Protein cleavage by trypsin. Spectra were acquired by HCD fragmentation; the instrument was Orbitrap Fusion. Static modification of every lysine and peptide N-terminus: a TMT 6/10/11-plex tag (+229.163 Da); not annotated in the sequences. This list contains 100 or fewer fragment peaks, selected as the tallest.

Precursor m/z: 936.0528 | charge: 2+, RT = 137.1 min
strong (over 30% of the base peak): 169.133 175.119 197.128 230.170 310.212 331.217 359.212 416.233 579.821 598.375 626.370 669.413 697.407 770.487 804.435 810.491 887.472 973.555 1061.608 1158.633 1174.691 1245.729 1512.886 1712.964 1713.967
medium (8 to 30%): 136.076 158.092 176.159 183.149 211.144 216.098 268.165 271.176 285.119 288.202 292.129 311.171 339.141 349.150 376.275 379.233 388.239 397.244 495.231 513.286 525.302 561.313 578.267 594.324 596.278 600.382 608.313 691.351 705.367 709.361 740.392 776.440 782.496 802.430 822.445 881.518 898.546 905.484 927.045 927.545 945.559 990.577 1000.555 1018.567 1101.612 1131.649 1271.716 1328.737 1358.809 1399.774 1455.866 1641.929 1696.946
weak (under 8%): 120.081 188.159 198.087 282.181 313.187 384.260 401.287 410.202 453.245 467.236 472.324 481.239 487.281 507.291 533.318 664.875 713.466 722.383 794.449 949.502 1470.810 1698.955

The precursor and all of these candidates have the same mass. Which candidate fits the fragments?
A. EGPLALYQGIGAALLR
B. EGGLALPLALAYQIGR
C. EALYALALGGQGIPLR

Select A (EGPLALYQGIGAALLR). Per candidate, the matched b and y ions number 27 for A, 5 for B and 6 for C.

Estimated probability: 0.99
Assignments: imm Y 136.076, y1-NH3 158.092, y1 175.119, int PL-CO 183.149, int PL 211.144, tag ion 230.170, int GPL 268.165, y2-NH3 271.176, int PLA 282.181, y2 288.202, int YQ 292.129, int IGAA 313.187, a1 331.217, int YQG 349.150, b1 359.212, y3-NH3 384.260, a2 388.239, y3 401.287, b2 416.233, y4 472.324, b3 513.286, a4 598.375, y6 600.382, b4 626.370, a5 669.413, b5 697.407, y7 713.466, y8 770.487, a6 782.496, b6 810.491, y9-NH3 881.518, y9 898.546, precursor-H2O²⁺ 927.045, precursor-H2O²⁺ isotope 927.545, a7 945.559, b7 973.555, y10 1061.608, b8 1101.612, b9 1158.633, y11 1174.691, y12 1245.729, b10 1271.716, b11 1328.737, y13 1358.809, b12 1399.774, y14 1455.866, b13 1470.810, y15 1512.886